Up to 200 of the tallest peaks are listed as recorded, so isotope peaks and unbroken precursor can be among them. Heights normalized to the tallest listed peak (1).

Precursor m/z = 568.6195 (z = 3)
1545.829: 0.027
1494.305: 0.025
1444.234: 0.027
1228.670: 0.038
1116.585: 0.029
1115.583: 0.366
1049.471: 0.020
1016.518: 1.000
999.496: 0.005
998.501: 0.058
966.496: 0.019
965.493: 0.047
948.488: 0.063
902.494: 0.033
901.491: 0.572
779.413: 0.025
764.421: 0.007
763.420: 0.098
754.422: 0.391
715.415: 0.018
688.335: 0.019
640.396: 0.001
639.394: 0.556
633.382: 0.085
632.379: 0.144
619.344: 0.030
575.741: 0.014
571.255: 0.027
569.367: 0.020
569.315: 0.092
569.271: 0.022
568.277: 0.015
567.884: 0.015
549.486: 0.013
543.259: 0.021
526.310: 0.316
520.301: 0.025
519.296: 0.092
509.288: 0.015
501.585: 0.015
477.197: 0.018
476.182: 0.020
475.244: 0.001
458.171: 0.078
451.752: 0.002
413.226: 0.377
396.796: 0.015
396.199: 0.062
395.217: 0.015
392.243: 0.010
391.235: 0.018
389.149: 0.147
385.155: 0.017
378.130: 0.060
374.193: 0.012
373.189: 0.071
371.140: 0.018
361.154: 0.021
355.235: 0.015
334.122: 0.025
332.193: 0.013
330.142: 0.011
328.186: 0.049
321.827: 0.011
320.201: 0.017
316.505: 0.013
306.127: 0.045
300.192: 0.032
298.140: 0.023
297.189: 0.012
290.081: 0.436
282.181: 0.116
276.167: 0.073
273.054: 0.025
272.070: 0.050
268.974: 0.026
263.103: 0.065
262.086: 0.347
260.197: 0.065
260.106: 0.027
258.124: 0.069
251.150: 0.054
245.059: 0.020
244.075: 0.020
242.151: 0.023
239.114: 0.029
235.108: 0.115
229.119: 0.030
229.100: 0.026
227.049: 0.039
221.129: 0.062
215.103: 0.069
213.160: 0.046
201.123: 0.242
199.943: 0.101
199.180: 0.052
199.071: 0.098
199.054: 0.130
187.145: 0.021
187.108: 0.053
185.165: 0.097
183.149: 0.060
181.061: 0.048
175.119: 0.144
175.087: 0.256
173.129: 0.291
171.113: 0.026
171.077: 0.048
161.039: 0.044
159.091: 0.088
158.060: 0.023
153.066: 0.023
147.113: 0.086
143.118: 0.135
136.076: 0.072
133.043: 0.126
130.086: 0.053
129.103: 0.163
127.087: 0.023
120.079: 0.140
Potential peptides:
1. C[Carbamidomethyl]EVSLVDFDLLHTR (99%)
Molecular formula: C74H118N20O24S
Monoisotopic mass: 1702.8349 Da
Precursor mass error: +1.1 ppm
Matched intensity: 68%
Bond coverage: 12 of 13
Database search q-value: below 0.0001
Neutral mass: 1702.837 Da
Fragment matches:
| m/z | ion |
|---|---|
| 175.119 | y1 |
| 276.167 | y2 |
| 413.226 | y3 |
| 526.310 | y4 |
| 639.394 | y5 |
| 320.201 | y5(2+) |
| 754.422 | y6 |
| 901.491 | y7 |
| 1016.518 | y8 |
| 1115.583 | y9 |
| 1228.670 | y10 |
| 290.081 | b2 |
| 389.149 | b3 |
| 476.182 | b4 |
| 688.335 | b6 |
| 395.217 | y3-H2O |
| 396.199 | y3-NH3 |
| 509.288 | y4-NH3 |
| 998.501 | y8-H2O |
| 272.070 | b2-H2O |
| 371.140 | b3-H2O |
| 458.171 | b4-H2O |
| 571.255 | b5-H2O |
| 133.043 | a1 |
| 262.086 | a2 |
| 361.154 | a3 |
| 173.129 | internal-SL-CO |
| 185.165 | internal-LV-CO |
| 187.108 | internal-VS |
| 201.123 | internal-SL |
| 213.160 | internal-LV |
| 215.103 | internal-VD |
| 229.119 | internal-EV |
| 235.108 | internal-DF-CO |
| 239.114 | internal-HT |
| 251.150 | internal-LH |
| 263.103 | internal-DF |
| 282.181 | internal-VSL-H2O |
| 300.192 | internal-VSL |
| 328.186 | internal-LVD |
| 378.130 | internal-DFD |
| 477.197 | internal-VDFD |
| 120.079 | F immonium |
| 640.396 | y5 13C |
| 902.494 | y7 13C |
| 999.496 | y8-H2O 13C |
| 1116.585 | y9 13C |

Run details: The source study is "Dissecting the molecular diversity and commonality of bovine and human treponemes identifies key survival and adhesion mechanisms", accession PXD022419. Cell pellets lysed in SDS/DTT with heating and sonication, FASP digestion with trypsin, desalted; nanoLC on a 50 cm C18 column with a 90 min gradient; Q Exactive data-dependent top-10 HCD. Recorded for this sample: organism: Treponema phagedenis; material: cell pellet. Digestion of the proteins employed trypsin. Acquisition instrument: Q Exactive.